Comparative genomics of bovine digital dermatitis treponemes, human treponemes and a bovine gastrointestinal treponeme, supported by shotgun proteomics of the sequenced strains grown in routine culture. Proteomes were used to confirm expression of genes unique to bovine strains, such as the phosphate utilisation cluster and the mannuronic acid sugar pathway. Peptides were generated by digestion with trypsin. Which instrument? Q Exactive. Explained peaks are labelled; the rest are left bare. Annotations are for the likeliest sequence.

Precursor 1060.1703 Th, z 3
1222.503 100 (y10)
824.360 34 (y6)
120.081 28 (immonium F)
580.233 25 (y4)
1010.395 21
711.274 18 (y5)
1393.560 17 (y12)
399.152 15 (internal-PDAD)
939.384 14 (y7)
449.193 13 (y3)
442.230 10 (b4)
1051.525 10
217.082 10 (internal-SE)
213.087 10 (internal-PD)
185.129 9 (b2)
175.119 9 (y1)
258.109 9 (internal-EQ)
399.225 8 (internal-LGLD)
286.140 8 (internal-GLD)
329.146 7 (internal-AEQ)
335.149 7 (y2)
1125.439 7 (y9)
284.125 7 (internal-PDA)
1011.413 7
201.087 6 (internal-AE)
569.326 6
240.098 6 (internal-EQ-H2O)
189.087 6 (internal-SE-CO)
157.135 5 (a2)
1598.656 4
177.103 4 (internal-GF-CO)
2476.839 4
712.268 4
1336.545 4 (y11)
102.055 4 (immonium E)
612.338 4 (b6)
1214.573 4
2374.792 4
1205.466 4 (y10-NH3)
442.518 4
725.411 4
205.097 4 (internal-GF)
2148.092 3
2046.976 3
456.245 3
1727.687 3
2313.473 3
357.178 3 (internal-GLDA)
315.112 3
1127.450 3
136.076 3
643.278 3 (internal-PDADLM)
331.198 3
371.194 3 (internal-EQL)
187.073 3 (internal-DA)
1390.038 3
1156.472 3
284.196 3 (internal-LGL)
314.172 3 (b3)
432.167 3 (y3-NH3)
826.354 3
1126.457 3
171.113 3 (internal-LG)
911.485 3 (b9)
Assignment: LAEQLGLDAVIISEEGFGNPDADLMMNC(cam)R
Posterior probability: 99%
Molecular formula: C134H216N36O47S3
Explained intensity: 80%
Bonds covered: 16 of 28
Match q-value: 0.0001
Precursor neutral mass: 3177.489 Da